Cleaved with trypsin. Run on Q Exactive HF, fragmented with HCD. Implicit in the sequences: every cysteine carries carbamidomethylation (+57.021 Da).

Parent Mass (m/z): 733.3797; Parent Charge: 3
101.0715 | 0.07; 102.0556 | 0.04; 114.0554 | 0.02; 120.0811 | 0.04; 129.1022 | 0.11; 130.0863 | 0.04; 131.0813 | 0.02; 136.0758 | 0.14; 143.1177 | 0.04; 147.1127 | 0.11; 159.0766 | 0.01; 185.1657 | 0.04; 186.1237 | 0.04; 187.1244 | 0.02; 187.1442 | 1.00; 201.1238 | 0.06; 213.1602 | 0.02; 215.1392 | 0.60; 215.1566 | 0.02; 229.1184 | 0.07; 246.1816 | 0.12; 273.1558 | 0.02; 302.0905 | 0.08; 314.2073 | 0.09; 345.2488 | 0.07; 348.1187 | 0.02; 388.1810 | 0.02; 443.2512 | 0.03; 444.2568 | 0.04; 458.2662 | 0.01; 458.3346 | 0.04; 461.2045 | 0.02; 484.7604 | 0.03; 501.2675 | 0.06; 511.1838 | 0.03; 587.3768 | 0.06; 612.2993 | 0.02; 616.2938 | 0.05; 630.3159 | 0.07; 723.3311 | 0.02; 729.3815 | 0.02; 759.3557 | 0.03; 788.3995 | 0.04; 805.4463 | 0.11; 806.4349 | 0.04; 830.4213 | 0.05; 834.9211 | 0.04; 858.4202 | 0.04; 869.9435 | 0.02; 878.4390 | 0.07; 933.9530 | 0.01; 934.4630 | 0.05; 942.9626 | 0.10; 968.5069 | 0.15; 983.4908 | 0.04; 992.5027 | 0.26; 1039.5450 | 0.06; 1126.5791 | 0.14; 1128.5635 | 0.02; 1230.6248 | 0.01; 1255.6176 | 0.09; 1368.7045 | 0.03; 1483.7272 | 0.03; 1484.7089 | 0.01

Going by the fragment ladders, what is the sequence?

Neutral precursor mass: 2197.117 Da, from m/z 733.3797 at charge 3+.

Stepping through the y ions from the C-terminus, beginning from water plus a proton (19.018):
y1 147.1127: +128.0949 = K
y2 246.1816: +99.0689 = V
y3 345.2488: +99.0672 = V
y4 458.3346: +113.0858 = L/I
y5 587.3768: +129.0422 = E
y ion 805.4463: +218.0695 = a gap, perhaps A + M(+15.99), or M + S
y ion 968.5069: +163.0606 = Y
y ion 1039.5450: +71.0381 = A
y ion 1126.5791: +87.0341 = S
y ion 1255.6176: +129.0385 = E
y ion 1368.7045: +113.0869 = L/I
y ion 1483.7272: +115.0227 = D
Remainder from the last y ion to MH+: 714.40 = a gap that this step does not resolve

b series (read from the N-terminus; start 1.007, a proton):
b2 215.1392: +214.1319 = a gap, perhaps L/I + T
b3 314.2073: +99.0681 = V
b4 443.2512: +129.0439 = E
b ion 830.4213: +387.1701 = a gap that this step does not resolve
b ion 1230.6248: +400.2035 = a gap that this step does not resolve

Across the two ladders, b 443.2512 to the complement of y 1483.7272: 272.15 = a gap that this step does not resolve

From these steps alone: (214.1319 Da)VE(272.15 Da)DLESAY(218.0695 Da)ELVVK. Read L as L or I.

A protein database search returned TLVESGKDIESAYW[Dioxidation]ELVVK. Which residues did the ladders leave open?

TL accounts for the 214.1319 gap (calc. 214.132).
SGK accounts for the 272.15 gap (calc. 272.148).
W[Dioxidation] accounts for the 218.0695 gap (calc. 218.069).
Peptide mass: 2197.115 Da (calculated).

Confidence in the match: fairly confident, 90%
Annotation: 187.1442: a2, 215.1392: b2, 992.5027: y17^2, 968.5069: y7, 136.0758: Imm-Y, 1126.5791: y9, 246.1816: y2, 129.1022: y1-H2O, 805.4463: y6, 147.1127: y1, 942.9626: y16^2, 314.2073: b3, 1255.6176: y10, 878.4390: y15^2, 229.1184: VE internal, 345.2488: y3, 587.3768: y5, 201.1238: VE-CO internal, 1039.5450: y8, 934.4630: y16-NH3^2, 830.4213: b8, 458.3346: y4, 983.4908: y17-H2O^2, 834.9211: y14^2, 130.0863: y1-NH3, 185.1657: LV-CO internal, 186.1237: GK internal, 102.0556: Imm-E, 1483.7272: y12, 484.7604: y7^2, 511.1838: YW[Dioxidation]E internal, 1368.7045: y11, 443.2512: b4, 273.1558: SGK internal, 388.1810: SGKD internal, 213.1602: LV internal, 461.2045: W[Dioxidation]EL internal, 131.0813: SA-CO internal, 348.1187: W[Dioxidation]E internal, 933.9530: y16-H2O^2, 1230.6248: b12, 159.0766: SA internal